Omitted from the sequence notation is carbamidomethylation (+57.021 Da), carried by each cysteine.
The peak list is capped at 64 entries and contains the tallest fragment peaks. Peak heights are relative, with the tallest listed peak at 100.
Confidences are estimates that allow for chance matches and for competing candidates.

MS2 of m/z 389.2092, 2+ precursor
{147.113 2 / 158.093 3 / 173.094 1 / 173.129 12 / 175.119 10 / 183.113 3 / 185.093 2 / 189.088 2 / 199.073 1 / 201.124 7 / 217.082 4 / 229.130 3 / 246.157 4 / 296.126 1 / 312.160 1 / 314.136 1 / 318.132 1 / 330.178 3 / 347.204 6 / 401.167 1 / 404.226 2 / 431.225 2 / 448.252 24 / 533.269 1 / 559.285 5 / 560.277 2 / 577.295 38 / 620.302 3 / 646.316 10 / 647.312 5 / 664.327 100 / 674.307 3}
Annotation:
175.119: y1
246.157: y2
347.204: y3
448.252: y4
577.295: y5
664.327: y6
201.124: b2
158.093: y1-NH3
229.130: y2-NH3
330.178: y3-NH3
431.225: y4-NH3
559.285: y5-H2O
646.316: y6-H2O
183.113: b2-H2O
173.129: a2
173.094: int(TA)
189.088: int(SE-CO)
199.073: int(SE-H2O)
217.082: int(SE)
318.132: int(SET)
Matches:
  ISETTAR, secure, 99%
PTMs: none
Calculated mass: 776.4028 Da
Precursor mass error: +1.3 ppm
Explained intensity: 91%
Backbone bonds with an ion: 6 of 6
Protein match: ATP-dependent 6-phosphofructokinase, liver type (PFKL, P17858)
Protein positions: 145-151
Neutral mass: 776.404 Da
Residues whose order the peaks leave open: none

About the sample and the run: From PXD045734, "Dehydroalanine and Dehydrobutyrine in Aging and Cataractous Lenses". Sample species: Homo sapiens. Experimental condition: material: lens fiber cells; extract: urea-soluble fraction. The peptides come from proteins digested with trypsin. Mass spectrometer: Q Exactive. Fragmentation method: HCD.